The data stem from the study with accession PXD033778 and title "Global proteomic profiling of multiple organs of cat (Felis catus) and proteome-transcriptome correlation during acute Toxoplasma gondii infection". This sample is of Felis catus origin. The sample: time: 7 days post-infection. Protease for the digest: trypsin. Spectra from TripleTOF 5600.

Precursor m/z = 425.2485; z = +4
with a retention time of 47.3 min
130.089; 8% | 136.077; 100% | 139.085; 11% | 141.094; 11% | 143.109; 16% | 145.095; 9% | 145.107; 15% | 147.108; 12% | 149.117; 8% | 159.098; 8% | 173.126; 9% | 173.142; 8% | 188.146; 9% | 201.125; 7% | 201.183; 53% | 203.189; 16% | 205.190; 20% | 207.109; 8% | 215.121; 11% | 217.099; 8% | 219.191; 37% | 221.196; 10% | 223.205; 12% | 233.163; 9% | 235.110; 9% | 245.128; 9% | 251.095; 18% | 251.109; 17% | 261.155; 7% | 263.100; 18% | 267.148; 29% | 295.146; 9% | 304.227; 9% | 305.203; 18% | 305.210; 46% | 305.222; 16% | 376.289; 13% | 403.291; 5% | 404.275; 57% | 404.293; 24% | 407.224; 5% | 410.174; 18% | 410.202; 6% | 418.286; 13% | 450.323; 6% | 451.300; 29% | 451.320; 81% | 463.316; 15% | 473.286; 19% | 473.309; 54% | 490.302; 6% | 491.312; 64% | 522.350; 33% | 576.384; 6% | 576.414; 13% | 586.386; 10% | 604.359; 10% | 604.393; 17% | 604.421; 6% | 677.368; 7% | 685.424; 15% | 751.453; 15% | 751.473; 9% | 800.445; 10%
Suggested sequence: [iTRAQ8plex]-VSIFFDYAK[iTRAQ8plex]
Posterior probability: 0.99
PTMs: an iTRAQ 8-plex tag on the N-terminus and an iTRAQ 8-plex tag on K9
Elemental formula: C68[13C]14H124N16[15N]2O20
Monoisotopic mass: 1696.9650 Da
Intensity explained: 49%
Bond coverage: 8 of 8
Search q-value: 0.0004
Neutral mass: 1696.965 Da
Fragment annotation:
* 136.077 = Imm-Y
* 451.320 = y1
* 491.312 = b2
* 404.275 = b1
* 473.309 = b2-H2O
* 305.210 = whole tag
* 522.350 = y2
* 267.148 = internal FF-CO
* 263.100 = internal FD
* 604.393 = b3
* 463.316 = a2
* 685.424 = y3
* 376.289 = a1
* 586.386 = b3-H2O
* 800.445 = y4
* 295.146 = internal FF
* 751.473 = b4
* 201.125 = internal SI